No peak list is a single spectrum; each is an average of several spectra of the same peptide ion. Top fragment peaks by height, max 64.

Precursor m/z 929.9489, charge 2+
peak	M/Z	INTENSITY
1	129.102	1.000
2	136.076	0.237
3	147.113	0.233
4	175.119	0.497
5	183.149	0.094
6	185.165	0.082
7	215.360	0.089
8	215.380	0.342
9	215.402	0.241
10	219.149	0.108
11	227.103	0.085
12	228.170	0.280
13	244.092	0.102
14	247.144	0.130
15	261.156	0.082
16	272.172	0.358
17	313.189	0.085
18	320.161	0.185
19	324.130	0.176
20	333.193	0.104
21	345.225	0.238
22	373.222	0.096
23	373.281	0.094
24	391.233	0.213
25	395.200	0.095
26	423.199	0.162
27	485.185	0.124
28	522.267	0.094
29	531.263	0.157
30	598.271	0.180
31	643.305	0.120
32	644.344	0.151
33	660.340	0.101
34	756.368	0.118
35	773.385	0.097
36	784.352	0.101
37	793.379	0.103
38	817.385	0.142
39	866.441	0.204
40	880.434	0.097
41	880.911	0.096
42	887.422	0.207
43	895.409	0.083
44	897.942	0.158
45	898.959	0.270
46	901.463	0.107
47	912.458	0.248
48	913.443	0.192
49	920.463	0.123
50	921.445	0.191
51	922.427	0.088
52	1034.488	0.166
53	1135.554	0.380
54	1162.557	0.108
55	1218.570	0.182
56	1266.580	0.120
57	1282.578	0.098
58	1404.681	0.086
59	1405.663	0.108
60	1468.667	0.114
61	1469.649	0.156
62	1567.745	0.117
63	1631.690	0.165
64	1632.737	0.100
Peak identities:
- 175.119: y1 +R
- 531.263: y4 +NNQ
- 644.344: y5 +I
- 773.385: y6 +E
- 887.422: y7 +N
- 1034.488: y8 +F
- 1135.554: y9 +T
- 1282.578: y10 +M[Oxidation]
- 1468.667: y11 +W
- 1631.690: y12 +Y
- 228.170: b2 +VK
- 391.233: b3 +Y
- 756.368: y6-NH3
- 1218.570: y10-CH4SO
- 373.222: b3-H2O
- 660.340: b5-CH4SO
- 897.942: p-CH4SO 2+
- 921.445: p-NH3 2+
- 136.076: imm(Y)
- 1469.649: y11 isotope
Candidate sequences:
1. VKYWM[Oxidation]TFNEINNQR - 95%
Mods: oxidation on M5
Chemical formula: C83H123N23O24S
Matched intensity: 35%

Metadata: Species sampled: Escherichia coli. The data were collected using HCD fragmentation.